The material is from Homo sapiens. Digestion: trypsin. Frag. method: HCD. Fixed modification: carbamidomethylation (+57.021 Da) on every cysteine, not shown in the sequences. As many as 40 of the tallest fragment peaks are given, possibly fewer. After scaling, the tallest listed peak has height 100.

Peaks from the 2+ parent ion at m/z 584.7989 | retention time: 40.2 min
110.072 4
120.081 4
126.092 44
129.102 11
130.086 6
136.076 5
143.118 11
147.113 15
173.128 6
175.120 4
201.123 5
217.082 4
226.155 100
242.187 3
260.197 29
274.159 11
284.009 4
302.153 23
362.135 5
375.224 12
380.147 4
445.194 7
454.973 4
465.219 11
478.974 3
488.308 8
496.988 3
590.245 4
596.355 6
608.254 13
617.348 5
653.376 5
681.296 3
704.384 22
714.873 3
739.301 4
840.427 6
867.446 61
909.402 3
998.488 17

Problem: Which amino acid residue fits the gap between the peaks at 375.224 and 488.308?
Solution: Delta = 113.084; match: leucine or isoleucine (L/I) (residue mass 113.084).

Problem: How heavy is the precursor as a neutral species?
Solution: In daltons, 1167.583, from (m/z − 1.00728) × 2.

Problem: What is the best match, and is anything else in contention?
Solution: [+42.0106]-KMYSEIDIK (confidence 98%)

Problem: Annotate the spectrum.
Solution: 129.102: y1-H2O, 130.086: y1-NH3, 136.076: imm. Y, 143.118: a1, 147.113: y1, 217.082: int(SE), 242.187: y2-H2O, 260.197: y2, 274.159: a2, 302.153: b2, 362.135: int(YSE-H2O), 375.224: y3, 380.147: int(YSE), 445.194: int(SEID), 465.219: b3, 488.308: y4, 617.348: y5, 681.296: b5, 704.384: y6, 867.446: y7, 909.402: b7, 998.488: y8